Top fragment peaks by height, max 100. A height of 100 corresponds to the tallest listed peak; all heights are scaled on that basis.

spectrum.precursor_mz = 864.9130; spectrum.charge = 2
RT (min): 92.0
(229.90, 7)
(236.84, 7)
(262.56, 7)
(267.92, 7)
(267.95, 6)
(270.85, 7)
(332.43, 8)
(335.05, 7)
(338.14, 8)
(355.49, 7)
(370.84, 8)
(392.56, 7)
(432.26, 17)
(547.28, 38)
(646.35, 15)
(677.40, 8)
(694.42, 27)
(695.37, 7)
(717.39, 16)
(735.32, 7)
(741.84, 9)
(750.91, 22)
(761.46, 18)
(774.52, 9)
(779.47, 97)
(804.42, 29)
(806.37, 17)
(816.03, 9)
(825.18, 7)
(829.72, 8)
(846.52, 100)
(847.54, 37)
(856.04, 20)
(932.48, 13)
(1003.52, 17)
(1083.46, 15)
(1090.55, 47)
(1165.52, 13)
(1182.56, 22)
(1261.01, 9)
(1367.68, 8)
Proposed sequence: VFDNYSAQSAVDGRTV, 99%
Molecular formula: C74H113N21O27
Calculated mass: 1727.8115 Da
Mass error: -0.0 ppm
Bond coverage: 11 of 15
From protein: Rho-related GTP-binding protein RhoG (RHOG, P84095)
Protein positions: 36-51
Taxon: Homo sapiens
Residues whose order the peaks leave open: V1-F2, N4-Y5, G13-T15
Peak labels: 432.26 [y4] | 547.28 [y5] | 646.35 [y6] | 717.39 [y7] | 741.84 [y14^2] | 804.42 [y8] | 806.37 [b15^2] | 932.48 [y9] | 1003.52 [y10] | 1083.46 [b10] | 1090.55 [y11] | 1165.52 [b11-17] | 1182.56 [b11] | 1367.68 [y13]

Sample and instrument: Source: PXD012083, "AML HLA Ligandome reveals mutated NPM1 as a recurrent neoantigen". The origin of the sample is Homo sapiens. Conditions of this sample: material: peripheral blood mononuclear cells; clinical group: acute myeloid leukemia; extract: HLA-bound peptides (immunoprecipitation). Digestion enzyme: none used. Which fragmentation method? CID.